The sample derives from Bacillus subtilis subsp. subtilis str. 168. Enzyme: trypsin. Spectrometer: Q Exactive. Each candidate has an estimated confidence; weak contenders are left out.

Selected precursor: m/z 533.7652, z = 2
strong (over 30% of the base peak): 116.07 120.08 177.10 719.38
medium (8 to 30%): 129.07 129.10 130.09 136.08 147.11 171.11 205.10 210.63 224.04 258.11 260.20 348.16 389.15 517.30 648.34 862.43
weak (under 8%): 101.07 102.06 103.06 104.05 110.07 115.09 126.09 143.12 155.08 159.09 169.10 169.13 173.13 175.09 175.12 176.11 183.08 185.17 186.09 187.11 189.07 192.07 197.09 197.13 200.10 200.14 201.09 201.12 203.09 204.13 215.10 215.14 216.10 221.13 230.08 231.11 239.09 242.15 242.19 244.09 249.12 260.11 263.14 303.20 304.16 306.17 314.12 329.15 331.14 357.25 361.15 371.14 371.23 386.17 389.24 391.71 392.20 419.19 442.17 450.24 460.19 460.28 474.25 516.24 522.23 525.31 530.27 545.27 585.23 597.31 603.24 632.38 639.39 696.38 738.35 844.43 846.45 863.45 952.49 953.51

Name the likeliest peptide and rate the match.
GFE(+14.02)AMGAEIK
Match probability: 0.90

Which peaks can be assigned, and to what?
120.08  imm(F)
177.10  a2
719.38  y7
517.30  y5
648.34  y6
260.20  y2
147.11  y1
129.10  y1-H2O
348.16  b3
205.10  b2
130.09  y1-NH3
258.11  internal-GAE
862.43  y8
389.15  internal-MGAE
129.07  internal-GA
844.43  y8-H2O
197.09  internal-E(+14.02)A-H2O
260.11  internal-AMG
101.07  internal-GA-CO
187.11  internal-E(+14.02)A-CO
371.23  y3-H2O
104.05  imm(M)
183.08  internal-AE-H2O
215.10  internal-E(+14.02)A
242.19  y2-H2O
389.24  y3
102.06  imm(E)
460.28  y4
189.07  internal-MG
419.19  b4
201.09  internal-AE
331.14  internal-AMGA
175.09  internal-AM-CO
203.09  internal-AM

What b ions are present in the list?
b2, b3 and b4.